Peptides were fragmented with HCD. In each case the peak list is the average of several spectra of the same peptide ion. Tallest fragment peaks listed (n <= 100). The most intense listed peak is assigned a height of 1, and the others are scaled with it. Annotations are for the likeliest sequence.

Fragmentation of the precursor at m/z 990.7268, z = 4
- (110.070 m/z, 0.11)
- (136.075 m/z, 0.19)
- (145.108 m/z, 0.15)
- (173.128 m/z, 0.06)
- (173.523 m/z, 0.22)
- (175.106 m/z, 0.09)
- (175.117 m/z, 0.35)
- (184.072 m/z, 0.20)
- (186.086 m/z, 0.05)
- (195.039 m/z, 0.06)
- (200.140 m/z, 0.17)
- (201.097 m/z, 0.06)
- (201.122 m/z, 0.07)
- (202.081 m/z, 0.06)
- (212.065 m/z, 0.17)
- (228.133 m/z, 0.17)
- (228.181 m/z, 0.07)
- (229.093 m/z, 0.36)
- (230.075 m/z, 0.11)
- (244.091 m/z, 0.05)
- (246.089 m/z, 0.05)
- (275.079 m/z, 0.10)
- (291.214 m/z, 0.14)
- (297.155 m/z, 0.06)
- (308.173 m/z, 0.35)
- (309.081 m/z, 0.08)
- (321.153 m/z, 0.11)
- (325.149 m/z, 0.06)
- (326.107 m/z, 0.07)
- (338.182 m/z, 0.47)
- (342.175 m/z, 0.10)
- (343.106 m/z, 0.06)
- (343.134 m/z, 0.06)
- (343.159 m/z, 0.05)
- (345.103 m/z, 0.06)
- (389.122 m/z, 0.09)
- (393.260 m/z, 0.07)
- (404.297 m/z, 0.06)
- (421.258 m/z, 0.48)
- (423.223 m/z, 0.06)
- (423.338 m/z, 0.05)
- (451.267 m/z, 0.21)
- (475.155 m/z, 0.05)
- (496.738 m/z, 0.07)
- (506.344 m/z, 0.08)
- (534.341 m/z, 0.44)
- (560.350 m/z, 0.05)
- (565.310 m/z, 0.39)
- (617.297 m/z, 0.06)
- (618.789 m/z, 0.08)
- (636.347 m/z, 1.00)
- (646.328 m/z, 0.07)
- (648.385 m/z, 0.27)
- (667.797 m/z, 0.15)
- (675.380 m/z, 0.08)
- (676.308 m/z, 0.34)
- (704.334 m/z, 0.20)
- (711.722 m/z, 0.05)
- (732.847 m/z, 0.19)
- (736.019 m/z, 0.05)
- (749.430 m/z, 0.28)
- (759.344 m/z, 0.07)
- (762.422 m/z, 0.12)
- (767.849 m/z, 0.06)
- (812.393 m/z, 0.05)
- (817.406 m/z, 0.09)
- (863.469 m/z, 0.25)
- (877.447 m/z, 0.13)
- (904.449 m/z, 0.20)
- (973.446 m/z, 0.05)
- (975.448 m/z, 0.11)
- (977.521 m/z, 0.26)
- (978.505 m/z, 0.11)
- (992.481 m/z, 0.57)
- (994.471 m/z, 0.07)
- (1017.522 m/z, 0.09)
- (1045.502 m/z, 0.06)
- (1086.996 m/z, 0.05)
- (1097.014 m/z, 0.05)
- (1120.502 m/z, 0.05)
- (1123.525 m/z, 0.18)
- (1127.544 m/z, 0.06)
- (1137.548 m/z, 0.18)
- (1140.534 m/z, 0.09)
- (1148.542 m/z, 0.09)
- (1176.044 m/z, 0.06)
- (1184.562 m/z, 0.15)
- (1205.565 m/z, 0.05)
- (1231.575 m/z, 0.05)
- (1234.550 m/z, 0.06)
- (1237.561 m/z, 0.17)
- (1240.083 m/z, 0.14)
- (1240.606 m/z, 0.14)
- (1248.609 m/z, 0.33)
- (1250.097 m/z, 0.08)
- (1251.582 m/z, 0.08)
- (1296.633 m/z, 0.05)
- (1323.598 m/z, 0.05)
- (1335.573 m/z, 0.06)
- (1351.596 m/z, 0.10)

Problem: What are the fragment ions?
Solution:
175.117,y1
338.182,y2
451.267,y3
565.310,y4
636.347,y5
749.430,y6
863.469,y7
977.521,y8
1137.548,y9
1251.582,y10
1148.542,y18++
1248.609,y20++
308.173,b1
421.258,b2
534.341,b3
648.385,b4
762.422,b5
877.447,b6
992.481,b7
1123.525,b8
1237.561,b9
1351.596,b10
1184.562,b18++
321.153,y2-NH3
1120.502,y9-NH3
1234.550,y10-NH3
1240.083,y20-NH3++
1296.633,y21-NH3++
975.448,b7-NH3
1176.044,b18-NH3++
393.260,a2
506.344,a3
1323.598,a10
173.128,int(IS-CO)
186.086,int(AN)
200.140,int(LN-CO)
201.097,int(NN-CO)
201.122,int(IS)
202.081,int(ND-CO)
228.133,int(LN)
229.093,int(NN)
230.075,int(ND)
246.089,int(MN)
275.079,int(NC[Carbamidomethyl])
342.175,int(LNN)
343.134,int(NNN)
343.159,int(NDI)
345.103,int(NDD)
389.122,int(NNC[Carbamidomethyl])
475.155,int(DMNN)
560.350,int(SISK[iTRAQ4plex])
617.297,int(K[iTRAQ4plex]DND)
136.075,Imm-Y
145.108,whole tag

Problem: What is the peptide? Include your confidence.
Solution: [iTRAQ4plex]-YILNNDDMNNISISK[iTRAQ4plex]DNDINNNC[Carbamidomethyl]NNIANIYR
Assignment confidence: confident, 99%